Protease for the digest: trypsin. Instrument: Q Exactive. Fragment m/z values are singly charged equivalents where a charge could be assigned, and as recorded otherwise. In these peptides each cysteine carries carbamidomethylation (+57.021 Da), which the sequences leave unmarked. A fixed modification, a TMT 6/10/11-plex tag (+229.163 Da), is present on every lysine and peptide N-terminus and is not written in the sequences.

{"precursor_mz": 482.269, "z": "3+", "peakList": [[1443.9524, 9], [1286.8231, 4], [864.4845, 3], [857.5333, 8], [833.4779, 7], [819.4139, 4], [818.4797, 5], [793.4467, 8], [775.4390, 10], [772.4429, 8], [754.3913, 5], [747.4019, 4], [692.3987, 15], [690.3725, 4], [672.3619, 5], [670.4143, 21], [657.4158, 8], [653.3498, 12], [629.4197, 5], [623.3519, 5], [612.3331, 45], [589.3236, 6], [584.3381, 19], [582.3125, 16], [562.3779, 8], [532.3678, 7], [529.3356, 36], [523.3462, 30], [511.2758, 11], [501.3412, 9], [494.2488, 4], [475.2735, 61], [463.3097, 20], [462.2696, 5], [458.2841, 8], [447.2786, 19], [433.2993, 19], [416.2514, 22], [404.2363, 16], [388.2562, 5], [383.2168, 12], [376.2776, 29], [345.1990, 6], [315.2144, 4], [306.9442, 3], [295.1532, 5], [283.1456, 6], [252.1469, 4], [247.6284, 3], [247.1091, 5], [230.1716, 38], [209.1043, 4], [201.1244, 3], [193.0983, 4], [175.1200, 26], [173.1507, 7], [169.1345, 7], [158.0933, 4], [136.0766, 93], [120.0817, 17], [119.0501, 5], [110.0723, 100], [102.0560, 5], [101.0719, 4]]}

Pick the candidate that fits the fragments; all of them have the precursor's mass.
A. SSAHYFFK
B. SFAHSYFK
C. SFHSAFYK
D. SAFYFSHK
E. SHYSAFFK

Select A (SSAHYFFK). Looking at matched b and y ions, we get 7 for A, 3 for B, 1 for C, 1 for D and 3 for E.

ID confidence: 0.99
Peaks accounted for:
- 110.0723: imm H
- 120.0817: imm F
- 136.0766: imm Y
- 209.1043: int AH
- 230.1716: whole tag
- 376.2776: y1+
- 404.2363: b2+
- 447.2786: a3+
- 475.2735: b3+
- 523.3462: y2+
- 584.3381: a4+
- 612.3331: b4+
- 670.4143: y3+
- 833.4779: y4+